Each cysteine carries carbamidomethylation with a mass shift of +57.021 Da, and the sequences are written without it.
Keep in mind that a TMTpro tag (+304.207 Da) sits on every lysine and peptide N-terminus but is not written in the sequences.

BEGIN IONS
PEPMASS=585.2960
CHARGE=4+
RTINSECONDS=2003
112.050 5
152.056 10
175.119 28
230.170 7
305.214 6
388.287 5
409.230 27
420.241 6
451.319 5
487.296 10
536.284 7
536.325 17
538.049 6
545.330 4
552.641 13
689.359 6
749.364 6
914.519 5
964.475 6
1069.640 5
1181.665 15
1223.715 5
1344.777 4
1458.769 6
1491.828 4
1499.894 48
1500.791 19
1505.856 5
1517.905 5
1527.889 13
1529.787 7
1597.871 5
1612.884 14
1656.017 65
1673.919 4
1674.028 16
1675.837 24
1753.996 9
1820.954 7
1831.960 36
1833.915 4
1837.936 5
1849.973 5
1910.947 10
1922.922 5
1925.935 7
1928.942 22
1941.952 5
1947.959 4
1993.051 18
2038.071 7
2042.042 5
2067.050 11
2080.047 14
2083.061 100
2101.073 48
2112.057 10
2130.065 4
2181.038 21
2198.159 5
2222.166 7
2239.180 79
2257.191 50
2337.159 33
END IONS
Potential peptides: {"DEAEKPARPCS(ph)PHR": "high, 90%"}
Modifications: phosphorylation on S11; Theoretical neutral mass: 2337.1546 Da; Precursor mass error: +0.1 ppm; Explained intensity: 14%; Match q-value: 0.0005; Source protein: Active breakpoint cluster region-related protein (Abr, A0A571BG95); Location: 255-268; Protein's organism: Mus musculus; Measured neutral mass: 2337.155 Da; Order not fixed by the main ion series: E2-E4, P6-R8, P9-S11, P12-H13
Assignments:
| m/z | ion |
|---|---|
| 1831.96 | b11-H3PO4+ |
| 175.12 | y1+ |
| 409.23 | y3+ |
| 1181.67 | b5+ |
| 1820.95 | y13-H3PO4+ |
| 749.36 | b4+ |
| 420.24 | b1+ |
| 305.21 | whole tag |
| 1505.86 | b8+ |
| 1491.83 | y10-H3PO4+ |

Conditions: The biological source of the sample is Mus musculus. Experimental condition: material: chondrocytes; extract: phosphopeptide enriched (Fe-NTA); fraction: 02. Protease: trypsin. Spectra from Orbitrap Fusion Lumos.